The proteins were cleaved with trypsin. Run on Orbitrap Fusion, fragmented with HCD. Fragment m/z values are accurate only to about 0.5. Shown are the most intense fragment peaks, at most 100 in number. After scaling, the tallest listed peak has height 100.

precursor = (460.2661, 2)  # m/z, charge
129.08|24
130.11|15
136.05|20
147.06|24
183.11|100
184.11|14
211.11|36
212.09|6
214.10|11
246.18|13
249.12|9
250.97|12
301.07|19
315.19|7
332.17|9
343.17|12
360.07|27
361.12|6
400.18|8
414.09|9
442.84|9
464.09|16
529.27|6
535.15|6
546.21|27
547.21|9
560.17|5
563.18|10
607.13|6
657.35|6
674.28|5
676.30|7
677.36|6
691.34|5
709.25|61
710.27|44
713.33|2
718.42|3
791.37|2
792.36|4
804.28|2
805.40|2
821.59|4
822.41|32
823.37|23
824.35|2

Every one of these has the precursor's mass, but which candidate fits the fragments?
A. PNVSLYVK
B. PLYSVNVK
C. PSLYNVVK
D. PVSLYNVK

B: PLYSVNVK.

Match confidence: very high, 99%
Peak labels: 129.08 [y1-H2O], 136.05 [immonium Y], 147.06 [y1], 183.11 [a2], 211.11 [b2], 246.18 [y2], 343.17 [y3-NH3], 360.07 [y3], 361.12 [y3 isotope], 529.27 [y5-NH3], 546.21 [y5], 547.21 [y5 isotope], 560.17 [b5], 657.35 [b6-NH3], 674.28 [b6], 691.34 [y6-H2O], 709.25 [y6], 822.41 [y7]